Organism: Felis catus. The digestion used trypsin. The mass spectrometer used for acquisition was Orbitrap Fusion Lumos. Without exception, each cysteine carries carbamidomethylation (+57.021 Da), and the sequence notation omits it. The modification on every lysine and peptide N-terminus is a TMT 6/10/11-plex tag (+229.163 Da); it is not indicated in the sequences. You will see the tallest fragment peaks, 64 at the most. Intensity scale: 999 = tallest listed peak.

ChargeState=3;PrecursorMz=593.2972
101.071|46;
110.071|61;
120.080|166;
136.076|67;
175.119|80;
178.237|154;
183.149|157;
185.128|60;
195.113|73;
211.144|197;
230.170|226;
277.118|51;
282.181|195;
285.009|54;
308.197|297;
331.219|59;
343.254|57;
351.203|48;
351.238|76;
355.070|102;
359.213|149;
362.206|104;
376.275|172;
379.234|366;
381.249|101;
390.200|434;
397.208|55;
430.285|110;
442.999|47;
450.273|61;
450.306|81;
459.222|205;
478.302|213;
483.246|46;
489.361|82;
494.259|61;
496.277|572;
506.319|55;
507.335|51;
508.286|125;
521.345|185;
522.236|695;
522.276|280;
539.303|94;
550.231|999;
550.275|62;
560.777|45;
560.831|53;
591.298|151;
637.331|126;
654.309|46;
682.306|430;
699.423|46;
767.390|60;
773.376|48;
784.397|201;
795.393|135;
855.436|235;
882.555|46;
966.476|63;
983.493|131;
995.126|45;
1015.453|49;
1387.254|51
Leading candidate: EYCIQAFESFVR
Estimated probability: 99%
Modified residues: only the fixed ones
Calculated mass: 1776.8708 Da
Explained intensity: 27%
Protein: TATA-binding protein interacting (TIP20) domain-containing protein (CAND1, A0ABI7XIP5)
Residues: 273-284
Organism: Felis catus
Order taken from the database: S9-V11
Fragment assignments:
682.306 → b3
522.276 → b2
855.436 → y7
230.170 → whole tag
784.397 → y6
120.080 → immonium F
359.213 → b1
795.393 → b4
983.493 → y8
637.331 → y5
508.286 → y4
175.119 → y1
136.076 → immonium Y
966.476 → y8-NH3
331.219 → a1
101.071 → immonium Q
654.309 → a3
483.246 → y8-H2O^2